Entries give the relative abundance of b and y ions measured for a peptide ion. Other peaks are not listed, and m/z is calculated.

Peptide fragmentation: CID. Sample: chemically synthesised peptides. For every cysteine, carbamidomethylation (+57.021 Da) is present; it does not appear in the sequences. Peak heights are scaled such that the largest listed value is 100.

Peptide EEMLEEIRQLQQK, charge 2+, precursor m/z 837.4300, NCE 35
259.092	8	b(2)+
275.171	10	y(2)+
390.133	8	b(3)+
400.741	1	y(6)++
403.230	7	y(3)+
457.283	8	y(7)++
503.217	7	b(4)+
516.314	10	y(4)+
521.804	7	y(8)++
579.777	6	b(9)++
586.325	8	y(9)++
632.260	8	b(5)+
636.319	3	b(10)++
642.867	26	y(10)++
644.373	14	y(5)+
700.348	14	b(11)++
708.387	100	y(11)++
761.302	14	b(6)+
764.377	12	b(12)++
772.909	40	y(12)++
800.474	62	y(6)+
874.386	6	b(7)+
913.558	47	y(7)+
1030.487	28	b(8)+
1042.600	46	y(8)+
1158.546	21	b(9)+
1171.643	40	y(9)+
1271.630	70	b(10)+
1284.727	15	y(10)+
1399.689	81	b(11)+
1415.767	5	y(11)+
1527.747	26	b(12)+
1544.810	1	y(12)+

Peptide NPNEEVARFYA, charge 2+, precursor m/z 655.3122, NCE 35
212.103	4	b(2)+
253.118	12	y(2)+
314.166	1	y(5)++
326.146	1	b(3)+
363.700	1	y(6)++
400.187	8	y(3)+
428.222	1	y(7)++
455.188	8	b(4)+
455.723	17	b(8)++
492.743	1	y(8)++
529.257	45	b(9)++
549.764	7	y(9)++
556.288	25	y(4)+
584.231	9	b(5)+
598.291	65	y(10)++
610.788	100	b(10)++
627.325	32	y(5)+
683.299	9	b(6)+
726.393	21	y(6)+
754.337	9	b(7)+
855.436	29	y(7)+
910.438	28	b(8)+
984.479	30	y(8)+
1057.506	34	b(9)+
1098.521	8	y(9)+
1195.574	1	y(10)+
1220.569	1	b(10)+

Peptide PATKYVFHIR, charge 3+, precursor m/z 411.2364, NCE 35
169.097	14	b(2)+
175.119	10	y(1)+
213.135	13	y(3)++
270.145	4	b(3)+
281.155	3	b(5)++
286.669	19	y(4)++
288.203	19	y(2)+
330.689	11	b(6)++
336.203	8	y(5)++
398.240	7	b(4)+
404.224	12	b(7)++
417.735	3	y(6)++
425.262	41	y(3)+
472.753	12	b(8)++
481.782	13	y(7)++
529.295	6	b(9)++
532.306	61	y(8)++
561.303	4	b(5)+
567.825	100	y(9)++
572.330	39	y(4)+
660.372	4	b(6)+
671.399	11	y(5)+
807.440	2	b(7)+
834.462	18	y(6)+
944.499	1	b(8)+
962.557	1	y(7)+

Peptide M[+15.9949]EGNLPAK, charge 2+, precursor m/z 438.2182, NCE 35
147.113	6	y(1)+
218.150	7	y(2)+
277.085	27	b(2)+
300.179	14	y(6)++
315.203	55	y(3)+
334.107	5	b(3)+
448.150	6	b(4)+
542.330	12	y(5)+
561.234	30	b(5)+
599.351	100	y(6)+
658.286	4	b(6)+
728.394	12	y(7)+
729.324	9	b(7)+

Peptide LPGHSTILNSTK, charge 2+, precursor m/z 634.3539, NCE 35
211.144	2	b(2)+
248.160	2	y(2)+
268.166	1	b(3)+
297.156	1	b(6)++
335.193	4	y(3)+
338.205	1	y(6)++
405.224	8	b(4)+
410.240	1	b(8)++
432.245	2	y(8)++
449.235	7	y(4)+
467.261	1	b(9)++
492.257	7	b(5)+
500.775	31	y(9)++
529.285	20	y(10)++
561.301	1	b(11)++
562.320	10	y(5)+
577.812	100	y(11)++
593.304	3	b(6)+
675.404	5	y(6)+
706.388	5	b(7)+
776.451	15	y(7)+
819.472	5	b(8)+
863.483	39	y(8)+
933.515	5	b(9)+
1000.542	7	y(9)+
1020.547	2	b(10)+
1057.564	17	y(10)+
1121.595	4	b(11)+
1154.616	2	y(11)+

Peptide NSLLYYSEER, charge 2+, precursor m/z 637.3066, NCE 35
202.082	4	b(2)+
304.162	4	y(2)+
315.166	43	b(3)+
342.153	1	y(5)++
423.685	1	y(6)++
428.250	34	b(4)+
433.204	8	y(3)+
480.227	1	y(7)++
520.236	26	y(4)+
536.769	4	y(8)++
580.285	2	y(9)++
591.314	19	b(5)+
683.299	47	y(5)+
754.377	12	b(6)+
841.409	4	b(7)+
846.363	100	y(6)+
959.447	56	y(7)+
970.452	2	b(8)+
1072.531	15	y(8)+
1099.494	2	b(9)+
1159.563	1	y(9)+

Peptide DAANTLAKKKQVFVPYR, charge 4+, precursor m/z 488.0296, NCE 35
175.119	4	y(1)+
187.071	27	b(2)+
218.121	19	y(3)++
258.108	3	b(3)+
267.655	2	y(4)++
305.175	1	b(9)+++
338.182	6	y(2)+
341.190	2	y(5)++
346.203	1	y(8)+++
347.873	1	b(10)+++
372.151	2	b(4)+
388.901	3	y(9)+++
390.559	1	b(11)+++
390.724	1	y(6)++
393.211	2	b(8)++
423.582	4	b(12)+++
435.235	100	y(3)+
454.753	7	y(7)++
455.278	7	y(11)+++
457.259	6	b(9)++
472.605	25	b(13)+++
473.199	14	b(5)+
492.973	1	y(12)+++
518.801	3	y(8)++
526.656	10	y(13)+++
534.303	12	y(4)+
582.848	19	y(9)++
585.336	4	b(11)++
586.283	4	b(6)+
592.333	4	b(16)+++
612.028	19	y(16)+++
634.870	3	b(12)++
646.896	3	y(10)++
657.320	3	b(7)+
681.372	5	y(5)+
682.414	4	y(11)++
708.404	6	b(13)++
738.956	1	y(12)++
757.938	23	b(14)++
780.440	1	y(6)+
785.415	1	b(8)+
789.480	1	y(13)++
806.464	1	b(15)++
846.501	1	y(14)++
908.499	1	y(7)+
913.510	1	b(9)+
917.539	1	y(16)++
1164.689	1	y(9)+

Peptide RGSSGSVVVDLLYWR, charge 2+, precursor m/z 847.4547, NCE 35
301.162	1	b(3)+
316.162	1	b(7)++
361.198	3	y(2)+
365.696	1	b(8)++
388.194	2	b(4)+
415.230	2	b(9)++
445.215	1	b(5)+
482.766	1	y(7)++
524.262	3	y(3)+
529.285	1	b(11)++
532.247	2	b(6)+
532.300	2	y(8)++
581.835	1	y(9)++
625.351	2	y(10)++
631.316	4	b(7)+
637.346	4	y(4)+
667.359	6	b(13)++
697.377	14	y(12)++
730.384	4	b(8)+
750.430	100	y(5)+
769.404	1	y(14)++
829.453	32	b(9)+
865.457	5	y(6)+
944.480	94	b(10)+
964.525	4	y(7)+
1057.564	6	b(11)+
1063.594	6	y(8)+
1162.662	2	y(9)+
1170.648	12	b(12)+
1249.694	2	y(10)+
1306.715	3	y(11)+
1333.711	11	b(13)+
1393.747	1	y(12)+
1480.779	1	y(13)+
1519.790	7	b(14)+
1537.801	5	y(14)+

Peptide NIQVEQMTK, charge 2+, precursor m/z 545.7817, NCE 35
228.134	20	b(2)+
248.160	5	y(2)+
254.133	1	y(4)++
356.193	16	b(3)+
368.189	1	y(6)++
379.201	5	y(3)+
432.218	13	y(7)++
455.261	14	b(4)+
488.760	11	y(8)++
507.260	9	y(4)+
584.304	5	b(5)+
636.302	27	y(5)+
712.362	3	b(6)+
735.371	36	y(6)+
843.403	4	b(7)+
863.429	100	y(7)+
944.451	13	b(8)+
976.513	1	y(8)+

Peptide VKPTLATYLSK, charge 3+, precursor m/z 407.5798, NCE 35
147.113	6	y(1)+
174.118	1	y(3)++
213.639	2	b(4)++
228.171	53	b(2)+
234.145	15	y(2)+
255.650	11	y(4)++
270.181	44	b(5)++
306.174	92	y(5)++
325.223	1	b(3)+
341.692	73	y(6)++
347.229	63	y(3)+
356.224	31	b(7)++
398.234	24	y(7)++
426.271	9	b(4)+
437.755	11	b(8)++
448.758	1	y(8)++
494.297	8	b(9)++
497.284	60	y(9)++
510.292	52	y(4)+
537.813	6	b(10)++
539.355	41	b(5)+
561.332	6	y(10)++
610.392	28	b(6)+
611.340	100	y(5)+
682.377	39	y(6)+
711.440	6	b(7)+
795.461	1	y(7)+
874.503	1	b(8)+
987.587	1	b(9)+

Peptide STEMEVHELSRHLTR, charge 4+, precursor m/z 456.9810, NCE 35
175.119	1	y(1)+
189.087	5	b(2)+
195.129	1	y(3)++
228.142	1	y(5)+++
257.152	1	y(6)+++
263.658	1	y(4)++
276.167	1	y(2)+
318.130	1	b(3)+
337.861	1	y(8)+++
341.709	2	y(5)++
383.548	5	y(9)+++
385.225	1	y(6)++
389.251	1	y(3)+
416.570	24	y(10)+++
441.767	6	y(7)++
449.170	1	b(4)+
472.195	1	b(8)++
503.265	28	y(12)+++
506.288	9	y(8)++
517.252	1	b(13)+++
526.310	1	y(4)+
528.737	1	b(9)++
546.279	100	y(13)+++
550.935	1	b(14)+++
572.253	1	b(10)++
574.818	3	y(9)++
578.213	2	b(5)+
579.962	8	y(14)+++
624.352	2	y(10)++
650.304	1	b(11)++
677.281	1	b(6)+
682.411	1	y(5)+
688.873	2	y(11)++
718.833	1	b(12)++
754.394	1	y(12)++
769.443	1	y(6)+
814.340	1	b(7)+
818.915	1	y(13)++
825.899	1	b(14)++
869.439	1	y(14)++
1011.569	1	y(8)+

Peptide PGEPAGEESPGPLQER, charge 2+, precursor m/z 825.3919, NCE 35
284.124	11	b(3)+
304.162	3	y(2)+
381.177	2	b(4)+
432.220	5	y(3)+
442.235	1	y(8)++
452.214	5	b(5)+
506.757	1	y(9)++
509.235	3	b(6)+
545.304	2	y(4)+
571.278	7	y(10)++
599.789	1	y(11)++
635.307	1	y(12)++
638.278	16	b(7)+
642.357	9	y(5)+
683.833	96	y(13)++
699.378	10	y(6)+
748.355	4	y(14)++
767.321	18	b(8)+
776.866	2	y(15)++
796.431	100	y(7)+
854.353	23	b(9)+
883.463	53	y(8)+
951.405	2	b(10)+
1008.427	4	b(11)+
1012.506	36	y(9)+
1105.480	1	b(12)+
1141.548	10	y(10)+
1198.570	28	y(11)+
1218.564	4	b(13)+
1269.607	5	y(12)+
1346.622	3	b(14)+
1366.660	39	y(13)+
1475.665	5	b(15)+
1495.702	1	y(14)+
1552.724	2	y(15)+